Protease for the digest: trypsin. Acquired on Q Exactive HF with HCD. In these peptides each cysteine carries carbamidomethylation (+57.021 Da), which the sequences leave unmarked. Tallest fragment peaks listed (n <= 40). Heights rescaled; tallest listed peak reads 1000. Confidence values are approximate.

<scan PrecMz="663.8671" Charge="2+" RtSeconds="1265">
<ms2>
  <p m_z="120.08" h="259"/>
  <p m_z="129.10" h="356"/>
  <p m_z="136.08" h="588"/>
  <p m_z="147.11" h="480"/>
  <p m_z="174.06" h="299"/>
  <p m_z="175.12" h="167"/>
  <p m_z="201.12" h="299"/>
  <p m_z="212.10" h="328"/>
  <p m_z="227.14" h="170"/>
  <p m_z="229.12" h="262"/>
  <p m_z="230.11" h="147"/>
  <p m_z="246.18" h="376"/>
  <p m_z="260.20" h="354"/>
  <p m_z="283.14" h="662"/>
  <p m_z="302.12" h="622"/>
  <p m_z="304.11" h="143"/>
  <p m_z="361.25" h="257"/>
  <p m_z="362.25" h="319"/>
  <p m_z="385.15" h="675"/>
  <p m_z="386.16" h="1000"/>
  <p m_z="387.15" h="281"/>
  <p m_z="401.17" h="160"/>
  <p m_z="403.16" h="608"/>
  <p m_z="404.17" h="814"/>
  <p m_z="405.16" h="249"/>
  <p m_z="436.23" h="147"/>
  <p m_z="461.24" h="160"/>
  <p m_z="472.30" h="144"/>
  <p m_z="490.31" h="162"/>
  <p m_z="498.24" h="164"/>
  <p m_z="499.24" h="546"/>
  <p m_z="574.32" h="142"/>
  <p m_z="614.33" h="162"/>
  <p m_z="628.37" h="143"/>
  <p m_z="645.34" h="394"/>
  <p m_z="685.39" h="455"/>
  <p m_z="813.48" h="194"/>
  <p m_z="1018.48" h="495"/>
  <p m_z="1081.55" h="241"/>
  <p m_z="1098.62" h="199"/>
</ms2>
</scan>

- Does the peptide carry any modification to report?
  No, none to report.

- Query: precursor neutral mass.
  Mass (neutral) 1325.720 Da, computed as (m/z − 1.00728) × 2.

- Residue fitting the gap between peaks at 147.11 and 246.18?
  The two peaks differ by 99.07; this matches valine (V), residue mass 99.07.

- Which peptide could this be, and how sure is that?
  VEGDLKGPGIDVK
Posterior probability: 99%

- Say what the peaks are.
  y1-H2O+ at 129.10, y1+ at 147.11, a2+ at 201.12, internal-GPG at 212.10, b2+ at 229.12, y2+ at 246.18, b4+ at 401.17, y12++ at 614.33, y6+ at 628.37, y7+ at 685.39, y8+ at 813.48, b11+ at 1081.55, y11+ at 1098.62

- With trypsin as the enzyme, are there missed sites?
  1, located after K6.

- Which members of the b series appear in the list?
  b2, b4 and b11.

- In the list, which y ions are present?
  y1, y2, y6, y7, y8, y11 and y12.